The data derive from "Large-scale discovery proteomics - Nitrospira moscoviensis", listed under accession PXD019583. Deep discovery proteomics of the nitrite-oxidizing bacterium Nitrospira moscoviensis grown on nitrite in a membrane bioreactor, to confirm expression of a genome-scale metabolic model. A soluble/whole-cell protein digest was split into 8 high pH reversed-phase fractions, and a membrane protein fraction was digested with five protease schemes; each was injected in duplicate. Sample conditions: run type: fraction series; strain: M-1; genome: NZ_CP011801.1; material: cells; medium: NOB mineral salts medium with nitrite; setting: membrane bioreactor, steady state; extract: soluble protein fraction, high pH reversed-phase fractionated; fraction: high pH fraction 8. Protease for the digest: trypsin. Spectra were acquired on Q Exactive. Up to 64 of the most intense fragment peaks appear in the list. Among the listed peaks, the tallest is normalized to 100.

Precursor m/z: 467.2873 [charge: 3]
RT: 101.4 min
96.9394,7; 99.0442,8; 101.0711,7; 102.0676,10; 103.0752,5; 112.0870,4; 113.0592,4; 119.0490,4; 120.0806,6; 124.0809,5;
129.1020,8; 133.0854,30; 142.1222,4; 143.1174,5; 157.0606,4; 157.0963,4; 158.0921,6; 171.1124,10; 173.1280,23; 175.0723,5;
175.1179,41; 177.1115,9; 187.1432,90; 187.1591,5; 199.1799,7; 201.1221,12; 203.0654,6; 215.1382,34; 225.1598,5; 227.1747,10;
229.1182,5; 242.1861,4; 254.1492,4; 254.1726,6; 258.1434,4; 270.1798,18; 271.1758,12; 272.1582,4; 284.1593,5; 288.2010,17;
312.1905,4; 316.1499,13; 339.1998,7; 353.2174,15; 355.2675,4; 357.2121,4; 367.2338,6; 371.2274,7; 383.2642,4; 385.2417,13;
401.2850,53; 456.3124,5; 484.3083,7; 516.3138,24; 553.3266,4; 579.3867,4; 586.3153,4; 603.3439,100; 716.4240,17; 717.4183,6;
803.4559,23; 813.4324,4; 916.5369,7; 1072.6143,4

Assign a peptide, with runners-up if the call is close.
TIIGVLSISDLLR, probability 0.98

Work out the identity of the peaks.
175.12 y1, 288.20 y2, 401.29 y3, 516.31 y4, 603.34 y5, 716.42 y6, 803.46 y7, 916.54 y8, 215.14 b2, 385.24 b4, 484.31 b5, 158.09 y1-NH3, 271.18 y2-NH3, 586.32 y5-NH3, 367.23 b4-H2O, 579.39 b6-H2O, 187.14 a2, 456.31 a5, 129.10 internal-GV-CO, 143.12 internal-IG-CO, 157.10 internal-GV, 171.11 internal-IG, 173.13 internal-LS-CO, 199.18 internal-II-CO, 201.12 internal-LS, 203.07 internal-SD, 227.17 internal-II, 229.12 internal-DL, 270.18 internal-IGV, 316.15 internal-ISD, 357.21 internal-GVLS, 383.26 internal-IIGV, 112.09 R-NH3 immonium